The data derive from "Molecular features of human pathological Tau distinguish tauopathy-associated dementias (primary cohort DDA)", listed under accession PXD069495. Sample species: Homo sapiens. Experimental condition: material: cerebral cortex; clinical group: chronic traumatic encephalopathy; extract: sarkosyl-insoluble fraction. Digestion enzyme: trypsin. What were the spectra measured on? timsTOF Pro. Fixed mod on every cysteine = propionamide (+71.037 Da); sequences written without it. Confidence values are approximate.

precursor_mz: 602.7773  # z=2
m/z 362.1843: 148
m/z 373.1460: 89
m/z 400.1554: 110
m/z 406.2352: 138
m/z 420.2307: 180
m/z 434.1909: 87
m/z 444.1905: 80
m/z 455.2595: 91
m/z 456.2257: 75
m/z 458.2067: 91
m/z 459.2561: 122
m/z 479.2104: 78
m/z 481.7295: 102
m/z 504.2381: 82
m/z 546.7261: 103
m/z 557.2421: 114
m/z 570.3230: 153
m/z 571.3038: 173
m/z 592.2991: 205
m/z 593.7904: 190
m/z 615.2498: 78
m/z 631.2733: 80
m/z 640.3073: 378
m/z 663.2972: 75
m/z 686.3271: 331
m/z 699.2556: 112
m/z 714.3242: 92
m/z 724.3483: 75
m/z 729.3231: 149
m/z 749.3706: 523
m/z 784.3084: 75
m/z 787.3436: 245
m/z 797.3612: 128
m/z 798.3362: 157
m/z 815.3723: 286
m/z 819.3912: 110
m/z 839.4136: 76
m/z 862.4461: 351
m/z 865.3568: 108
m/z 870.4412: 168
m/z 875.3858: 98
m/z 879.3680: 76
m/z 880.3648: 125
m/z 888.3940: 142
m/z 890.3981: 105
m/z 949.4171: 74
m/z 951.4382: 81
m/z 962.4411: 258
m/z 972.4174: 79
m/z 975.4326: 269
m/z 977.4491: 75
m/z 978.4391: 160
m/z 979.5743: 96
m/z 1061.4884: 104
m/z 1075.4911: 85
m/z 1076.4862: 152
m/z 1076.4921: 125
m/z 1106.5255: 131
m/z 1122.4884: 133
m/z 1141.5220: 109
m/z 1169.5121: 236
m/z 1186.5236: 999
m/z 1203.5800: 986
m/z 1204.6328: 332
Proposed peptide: QNFEDLHCK
Chance of being right: 99%
Elemental formula: C51H77N15O17S | Monoisotopic mass: 1203.5343 Da | Precursor mass error: +4.8 ppm | Bonds covered: 5 of 8 | From protein: Rab GTPase-activating protein 1 (RABGAP1, Q9Y3P9) | Location: 686-694 | Taxon: Homo sapiens | Stretches of unproven order: L6-K9
Marked peaks: 362.1843 a3+ | 434.1909 b7-NH3++ | 481.7295 y7++ | 571.3038 y4+ | 686.3271 y5+ | 729.3231 b6-H2O+ | 797.3612 y6-H2O+ | 815.3723 y6+ | 962.4411 y7+ | 1076.4862 y8+